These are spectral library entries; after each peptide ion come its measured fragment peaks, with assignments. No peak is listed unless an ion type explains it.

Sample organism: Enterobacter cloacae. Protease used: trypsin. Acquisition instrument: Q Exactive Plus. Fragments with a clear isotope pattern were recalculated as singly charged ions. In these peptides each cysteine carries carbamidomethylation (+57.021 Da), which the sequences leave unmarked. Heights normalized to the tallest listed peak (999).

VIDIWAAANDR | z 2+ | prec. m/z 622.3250
86.097	295	L/I immonium
159.092	77	W immonium
175.119	177	y1
185.165	550	a2
201.124	95	int(ID-CO)
213.160	225	b2
229.118	47	int(ID)
258.124	24	int(WA)
273.119	11	y2-NH3
290.147	17	y2
300.170	22	int(IW)
328.187	706	b3
342.203	22	int(IDI)
387.163	25	y3-NH3
404.189	32	y3
413.277	94	a4
415.198	48	int(DIW)
441.272	43	b4
458.199	15	y4-NH3
475.226	117	y4
486.234	46	int(DIWA)
546.264	292	y5
600.272	18	y6-NH3
617.301	579	y6
627.351	16	b5
698.389	13	b6
786.355	62	y7-NH3
803.380	999	y7
916.465	209	y8
1014.474	24	y9-NH3
1031.491	743	y9
1144.570	31	y10
Certainty: 0.99

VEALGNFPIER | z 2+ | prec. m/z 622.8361
86.097	486	L/I immonium
87.056	30	N immonium
102.056	76	E immonium
120.081	200	F immonium
143.118	26	int(LG-CO)
157.134	139	int(AL-CO)
158.093	17	y1-NH3
171.113	23	int(LG)
173.093	49	int(EA-CO)
175.119	209	y1
183.149	23	int(PI-CO)
185.129	81	int(AL)
201.088	47	int(EA)
201.124	379	a2
211.145	18	int(PI)
229.119	656	b2
242.150	23	int(ALG)
282.144	21	b3-H2O
285.157	24	int(LGN)
296.160	20	int(EAL-H2O)
300.156	496	b3
304.162	44	y2
314.172	20	int(EAL)
319.140	24	int(GNF)
417.246	18	y3
497.275	66	y4-NH3
514.300	363	y4
661.369	174	y5
758.386	31	y6-NH3
775.412	176	y6
815.404	57	y7-NH3
832.434	999	y7
945.517	375	y8
1016.555	586	y9
1127.584	31	y10-H2O
1145.593	81	y10
Certainty: 0.99

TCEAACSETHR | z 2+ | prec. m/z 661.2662
110.072	107	H immonium
175.120	290	y1
234.091	152	a2
262.086	468	b2
361.120	102	int(CEA)
391.129	131	b3
413.229	151	y3
462.163	92	b4
610.747	73	y10++
629.297	235	y5
789.333	701	y6
860.369	786	y7
931.407	619	y8
1060.449	999	y9
Certainty: 0.99

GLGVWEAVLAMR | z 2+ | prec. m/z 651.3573
102.054	10	E immonium
129.103	219	int(GV-CO)
143.119	158	a2
157.096	12	int(GV)
159.092	100	W immonium
171.113	120	b2
175.120	132	y1
228.135	270	b3
289.137	22	y2-NH3
299.209	224	a4
306.160	30	y2
327.204	50	b4
377.198	66	y3
387.167	31	int(WEA)
485.289	20	a5
486.237	11	int(VWEA)
490.283	117	y4
513.283	32	b5
589.351	116	y5
624.317	15	b6-H2O
642.347	42	prec-H2O++
660.390	355	y6
771.426	26	y7-H2O
789.432	439	y7
958.484	59	y8-NH3
975.512	999	y8
1074.581	23	y9
1131.603	149	y10
Certainty: 0.99

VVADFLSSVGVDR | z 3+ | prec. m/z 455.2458
120.081	697	F immonium
171.149	289	a2
175.120	598	y1
199.145	182	b2
286.141	84	int(VAD)
334.141	90	int(ADF)
385.208	55	b4
389.216	72	y3
433.210	75	int(VADF)
446.236	999	y4
504.279	64	a5
532.275	125	b5
545.303	146	y5
632.338	134	y6
719.368	239	y7
Certainty: 0.99